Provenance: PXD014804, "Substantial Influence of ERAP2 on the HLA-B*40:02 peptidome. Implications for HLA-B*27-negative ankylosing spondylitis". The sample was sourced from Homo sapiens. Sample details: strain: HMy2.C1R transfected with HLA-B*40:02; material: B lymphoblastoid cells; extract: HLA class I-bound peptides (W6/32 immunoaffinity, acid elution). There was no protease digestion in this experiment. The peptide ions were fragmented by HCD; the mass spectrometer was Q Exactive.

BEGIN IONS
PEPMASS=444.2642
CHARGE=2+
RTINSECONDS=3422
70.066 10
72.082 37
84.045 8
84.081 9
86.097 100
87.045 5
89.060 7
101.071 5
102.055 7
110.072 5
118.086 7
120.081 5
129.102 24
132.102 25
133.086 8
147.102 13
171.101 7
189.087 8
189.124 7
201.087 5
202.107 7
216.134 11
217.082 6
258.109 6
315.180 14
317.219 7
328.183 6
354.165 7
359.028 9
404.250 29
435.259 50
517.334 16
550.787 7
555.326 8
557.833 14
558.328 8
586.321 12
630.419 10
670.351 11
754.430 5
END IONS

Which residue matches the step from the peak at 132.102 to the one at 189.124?
Gap: 57.022 | Match: glycine (G) | Residue mass: 57.021

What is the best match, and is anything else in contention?
QELLSKGL
Match confidence: 90%
Runners-up: QEIISKGL [10%]

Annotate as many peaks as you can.
| m/z | ion |
|---|---|
| 132.102 | y1 |
| 189.124 | y2 |
| 317.219 | y3 |
| 404.250 | y4 |
| 517.334 | y5 |
| 630.419 | y6 |
| 258.109 | b2 |
| 354.165 | b3-NH3 |
| 101.071 | a1 |
| 435.259 | precursor-H2O 2+ |
| 216.134 | int SK |
| 84.045 | immonium E-H2O |
| 84.081 | immonium K-NH3 |
| 86.097 | immonium L/I |
| 102.055 | immonium E |

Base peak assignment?
Assignment for m/z 86.097: immonium L/I, i.e. the immonium ion of leucine or isoleucine.